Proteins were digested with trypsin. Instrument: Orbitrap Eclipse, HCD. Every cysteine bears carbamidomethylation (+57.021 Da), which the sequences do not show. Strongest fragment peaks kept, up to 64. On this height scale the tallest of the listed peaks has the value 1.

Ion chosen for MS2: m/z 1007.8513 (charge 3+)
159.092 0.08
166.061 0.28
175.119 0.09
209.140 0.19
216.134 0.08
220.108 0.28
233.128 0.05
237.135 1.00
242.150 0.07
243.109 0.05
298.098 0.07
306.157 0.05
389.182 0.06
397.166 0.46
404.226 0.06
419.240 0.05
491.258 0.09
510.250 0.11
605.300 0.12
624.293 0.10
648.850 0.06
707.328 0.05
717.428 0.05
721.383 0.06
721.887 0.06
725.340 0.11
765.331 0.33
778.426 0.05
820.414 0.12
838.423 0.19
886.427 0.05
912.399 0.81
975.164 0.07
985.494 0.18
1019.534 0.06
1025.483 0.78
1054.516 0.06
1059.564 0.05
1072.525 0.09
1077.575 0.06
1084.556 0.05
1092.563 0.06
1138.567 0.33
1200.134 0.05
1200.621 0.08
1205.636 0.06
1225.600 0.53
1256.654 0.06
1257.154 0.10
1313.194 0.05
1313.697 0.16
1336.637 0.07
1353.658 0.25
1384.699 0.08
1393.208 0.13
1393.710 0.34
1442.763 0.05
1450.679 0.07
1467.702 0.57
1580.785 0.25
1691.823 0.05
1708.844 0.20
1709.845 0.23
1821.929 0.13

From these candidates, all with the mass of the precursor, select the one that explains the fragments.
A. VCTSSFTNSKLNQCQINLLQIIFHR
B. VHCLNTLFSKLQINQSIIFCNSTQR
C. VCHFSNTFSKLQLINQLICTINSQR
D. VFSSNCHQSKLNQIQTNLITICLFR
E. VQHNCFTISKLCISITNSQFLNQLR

Chosen: B (VHCLNTLFSKLQINQSIIFCNSTQR). Count the b and y ions that match: 3 for A, 29 for B, 5 for C, 2 for D and 1 for E.

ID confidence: very high, 99%
Peak assignments: {"175.119": "y1+ +R", "404.226": "y3+ +TQ", "491.258": "y4+ +S", "605.300": "y5+ +N", "765.331": "y6+ +C", "912.399": "y7+ +F", "1025.483": "y8+ +I", "1138.567": "y9+ +I", "1225.600": "y10+ +S", "1353.658": "y11+ +Q", "1467.702": "y12+ +N", "1580.785": "y13+ +I", "1708.844": "y14+ +Q", "1821.929": "y15+ +L", "1092.563": "y18++ +FSK", "1256.654": "y21++ +NTL", "1313.194": "y22++ +L", "1393.208": "y23++ +C", "237.135": "b2+ +VH", "397.166": "b3+ +C", "510.250": "b4+ +L", "624.293": "b5+ +N", "725.340": "b6+ +T", "838.423": "b7+ +L", "985.494": "b8+ +F", "1072.525": "b9+ +S", "1200.621": "b10+ +K", "1313.697": "b11+ +L", "721.383": "b12++ +Q", "1336.637": "y11-NH3+", "1450.679": "y12-NH3+", "1691.823": "y14-NH3+", "1384.699": "y23-NH3++", "707.328": "b6-H2O+", "820.414": "b7-H2O+", "1054.516": "b9-H2O+", "1257.154": "b21-H2O++", "209.140": "a2+", "216.134": "int(SK)", "242.150": "int(LQ)", "243.109": "int(NQ)", "298.098": "int(HC)", "721.887": "b12++ iso1", "1393.710": "y23++ iso1", "1709.845": "y14+ iso1"}